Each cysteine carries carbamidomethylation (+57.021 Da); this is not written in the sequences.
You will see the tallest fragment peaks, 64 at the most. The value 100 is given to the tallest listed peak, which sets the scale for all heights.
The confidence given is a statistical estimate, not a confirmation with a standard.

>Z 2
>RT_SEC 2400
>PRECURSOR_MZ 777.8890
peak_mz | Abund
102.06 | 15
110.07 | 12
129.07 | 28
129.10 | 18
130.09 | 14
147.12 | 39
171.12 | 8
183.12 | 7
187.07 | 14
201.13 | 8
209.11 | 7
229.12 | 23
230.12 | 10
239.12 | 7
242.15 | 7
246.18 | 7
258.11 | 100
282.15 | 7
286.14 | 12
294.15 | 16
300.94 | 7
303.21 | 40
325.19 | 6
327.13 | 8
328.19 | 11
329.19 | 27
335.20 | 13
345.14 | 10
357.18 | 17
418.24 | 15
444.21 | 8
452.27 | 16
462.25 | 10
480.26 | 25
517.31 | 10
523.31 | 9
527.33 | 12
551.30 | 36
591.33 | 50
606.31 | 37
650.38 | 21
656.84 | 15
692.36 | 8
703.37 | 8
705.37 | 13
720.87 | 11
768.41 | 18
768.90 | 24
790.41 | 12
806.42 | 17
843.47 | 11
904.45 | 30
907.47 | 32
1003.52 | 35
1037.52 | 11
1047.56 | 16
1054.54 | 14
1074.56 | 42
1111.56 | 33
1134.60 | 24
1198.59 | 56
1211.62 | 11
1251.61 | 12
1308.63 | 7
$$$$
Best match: AGEVSGFTTNPSLM[Oxidation]K
Certainty: 0.99
Mods: oxidation on M14
Chemical formula: C66H107N17O24S
Monoisotopic mass: 1553.7396 Da
Error: +15.4 ppm
Share of listed intensity explained: 48%
Bonds covered: 11 of 14
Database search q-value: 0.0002
Residues whose order the peaks leave open: A1-G2, P11-L13
Peak labels:
102.06  Imm-E
129.07  b2
129.10  y1-H2O
130.09  y1-NH3
147.12  y1
230.12  a3
258.11  b3
286.14  internal-GEV
294.15  y2
329.19  a4
357.18  b4
444.21  b5
527.33  y5-CH4SO
591.33  y5
705.37  y6
806.42  y7
843.47  y8-CH4SO
907.47  y8
1047.56  y10-CH4SO
1054.54  y9
1111.56  y10
1134.60  y11-CH4SO
1198.59  y11

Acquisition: Sample conditions: material: bacterial cells; medium: meat simulation medium; time: exponential growth phase. Protease used: trypsin. Mass spectrometer Q Exactive HF-X, fragmentation HCD.